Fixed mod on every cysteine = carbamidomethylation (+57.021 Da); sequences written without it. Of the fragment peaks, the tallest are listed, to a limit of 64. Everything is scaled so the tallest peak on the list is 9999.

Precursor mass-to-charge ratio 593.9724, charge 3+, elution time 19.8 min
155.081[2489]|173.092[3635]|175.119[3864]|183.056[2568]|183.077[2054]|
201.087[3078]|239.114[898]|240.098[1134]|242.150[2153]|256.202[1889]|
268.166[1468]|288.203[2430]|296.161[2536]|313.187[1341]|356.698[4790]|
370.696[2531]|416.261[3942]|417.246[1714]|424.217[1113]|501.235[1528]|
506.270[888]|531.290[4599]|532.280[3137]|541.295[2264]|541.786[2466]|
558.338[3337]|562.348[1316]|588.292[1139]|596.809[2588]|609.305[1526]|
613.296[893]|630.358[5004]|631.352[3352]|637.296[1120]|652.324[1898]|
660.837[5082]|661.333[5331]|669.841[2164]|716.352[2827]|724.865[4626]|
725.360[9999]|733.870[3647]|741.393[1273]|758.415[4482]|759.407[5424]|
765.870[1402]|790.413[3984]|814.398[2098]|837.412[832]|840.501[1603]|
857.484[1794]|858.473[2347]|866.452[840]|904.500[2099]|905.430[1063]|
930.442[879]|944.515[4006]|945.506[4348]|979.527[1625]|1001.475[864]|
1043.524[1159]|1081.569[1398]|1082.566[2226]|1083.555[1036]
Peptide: EALQQ(deam)QHSVQVDQLR (0.50); alternatively EALQQQ(deam)HSVQVDQLR (0.45)
Same sequence; the site is what is uncertain.
Organism: Homo sapiens
Precursor neutral mass: 1778.895 Da
Marked peaks (best match): 173.09 -> a2; 175.12 -> y1; 183.08 -> b2-H2O; 201.09 -> b2; 242.15 -> internal-LQ; 288.20 -> y2; 296.16 -> b3-H2O; 313.19 -> internal-ALQ; 416.26 -> y3; 424.22 -> b4-H2O; 531.29 -> y4; 532.28 -> y9-H2O++; 541.30 -> y9++; 588.29 -> precursor-NH3+++; 596.81 -> y10-NH3++; 630.36 -> y5; 660.84 -> y11-H2O++; 661.33 -> y11-NH3++; 669.84 -> y11++; 724.87 -> y12-H2O++; 725.36 -> y12-NH3++; 733.87 -> y12++; 741.39 -> y6-NH3; 758.42 -> y6; 790.41 -> y13++; 857.48 -> y7; 944.52 -> y8; 1081.57 -> y9

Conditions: This one is from Homo sapiens. Protein amino groups acetylated, ubiquitin removed by USP2 catalytic core, freed lysine amines chemically tagged; ubiquitinated peptides isolated by COFRADIC fractionation; LC-MS/MS on Q Exactive. Peptides were generated by digestion with trypsin. The experiment used HCD for fragmentation.